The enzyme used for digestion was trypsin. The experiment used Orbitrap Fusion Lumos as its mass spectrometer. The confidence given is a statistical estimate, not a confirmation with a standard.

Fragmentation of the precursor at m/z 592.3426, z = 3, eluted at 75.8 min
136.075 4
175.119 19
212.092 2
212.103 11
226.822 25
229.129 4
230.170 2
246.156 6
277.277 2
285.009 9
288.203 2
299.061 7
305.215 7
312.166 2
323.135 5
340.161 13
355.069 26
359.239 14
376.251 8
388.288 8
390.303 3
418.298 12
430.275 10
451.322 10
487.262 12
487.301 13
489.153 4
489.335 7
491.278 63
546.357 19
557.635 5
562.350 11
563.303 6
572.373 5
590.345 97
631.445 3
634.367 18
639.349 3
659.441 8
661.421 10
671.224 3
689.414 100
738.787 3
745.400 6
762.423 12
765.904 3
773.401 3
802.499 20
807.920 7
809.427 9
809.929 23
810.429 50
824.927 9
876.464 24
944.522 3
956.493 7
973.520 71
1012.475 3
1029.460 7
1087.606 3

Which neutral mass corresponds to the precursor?
1774.006 Da, obtained as 3 × (m/z − 1.00728).

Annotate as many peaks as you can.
[(175.119, "y1"), (288.203, "y2"), (359.239, "y3"), (487.301, "y4"), (634.367, "y5"), (762.423, "y6"), (876.464, "y7"), (973.520, "y8"), (487.262, "y8 2+"), (376.251, "b1"), (491.278, "b2"), (590.345, "b3"), (689.414, "b4"), (802.499, "b5"), (745.400, "y6-NH3"), (956.493, "y8-NH3"), (562.350, "a3"), (661.421, "a4"), (212.103, "internal PN"), (340.161, "internal PNQ"), (305.215, "whole tag")]

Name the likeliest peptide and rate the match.
(tmtpro)-ADVVLPNQFQALR (confidence 99%)

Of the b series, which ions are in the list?
b1, b2, b3, b4 and b5.

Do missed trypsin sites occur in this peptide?
The peptide contains none.